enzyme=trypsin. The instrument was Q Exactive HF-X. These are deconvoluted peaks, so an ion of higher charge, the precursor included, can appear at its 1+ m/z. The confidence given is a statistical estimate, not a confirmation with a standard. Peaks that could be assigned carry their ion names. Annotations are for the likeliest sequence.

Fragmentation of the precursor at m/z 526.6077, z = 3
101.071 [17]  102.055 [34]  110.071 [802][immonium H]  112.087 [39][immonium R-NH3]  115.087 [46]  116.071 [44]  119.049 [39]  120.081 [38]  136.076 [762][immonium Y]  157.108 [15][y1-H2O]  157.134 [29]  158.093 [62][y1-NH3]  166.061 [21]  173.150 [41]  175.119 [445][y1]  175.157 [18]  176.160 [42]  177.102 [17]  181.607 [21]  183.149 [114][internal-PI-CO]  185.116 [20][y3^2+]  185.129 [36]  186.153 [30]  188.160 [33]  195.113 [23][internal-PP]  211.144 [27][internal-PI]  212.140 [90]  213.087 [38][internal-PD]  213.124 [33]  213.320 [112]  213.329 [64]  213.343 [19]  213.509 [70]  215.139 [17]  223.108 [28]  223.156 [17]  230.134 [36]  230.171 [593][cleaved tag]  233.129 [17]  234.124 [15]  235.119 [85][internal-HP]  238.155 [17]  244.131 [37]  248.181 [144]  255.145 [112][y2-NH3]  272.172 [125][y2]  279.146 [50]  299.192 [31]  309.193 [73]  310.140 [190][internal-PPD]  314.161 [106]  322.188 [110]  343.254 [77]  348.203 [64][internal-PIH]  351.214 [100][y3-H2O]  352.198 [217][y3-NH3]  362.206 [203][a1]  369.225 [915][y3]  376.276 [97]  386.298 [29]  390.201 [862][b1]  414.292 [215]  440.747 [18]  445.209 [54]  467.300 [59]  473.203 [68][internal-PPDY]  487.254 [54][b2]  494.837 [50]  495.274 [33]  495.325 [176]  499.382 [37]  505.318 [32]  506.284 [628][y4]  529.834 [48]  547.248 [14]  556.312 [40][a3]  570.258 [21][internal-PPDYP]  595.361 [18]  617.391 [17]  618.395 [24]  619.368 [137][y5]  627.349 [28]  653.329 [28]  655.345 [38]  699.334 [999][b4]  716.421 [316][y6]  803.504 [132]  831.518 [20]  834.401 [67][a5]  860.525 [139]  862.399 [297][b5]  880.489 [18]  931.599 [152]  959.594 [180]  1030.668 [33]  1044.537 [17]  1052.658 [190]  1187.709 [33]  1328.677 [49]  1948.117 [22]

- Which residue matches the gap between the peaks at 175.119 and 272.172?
  Difference 97.053, in line with proline (P) (residue mass 97.053).

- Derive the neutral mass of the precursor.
  With 1.00728 as the proton mass, (m/z − 1.00728) × 3 = 1576.801 Da.

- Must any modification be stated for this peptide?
  Yes. Present: a TMT 6/10/11-plex tag on the N-terminus and carbamidomethylation on C1.

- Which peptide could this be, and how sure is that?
  1. [+229.1629]-C[+57.0215]PPDYPIHPPR 0.99

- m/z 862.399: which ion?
  The signal at m/z 862.399 corresponds to b5, namely the first 5 residues (CPPDY), charge 1+.

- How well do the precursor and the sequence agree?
  Error in ppm: -0.7 (calculated m/z 526.6081).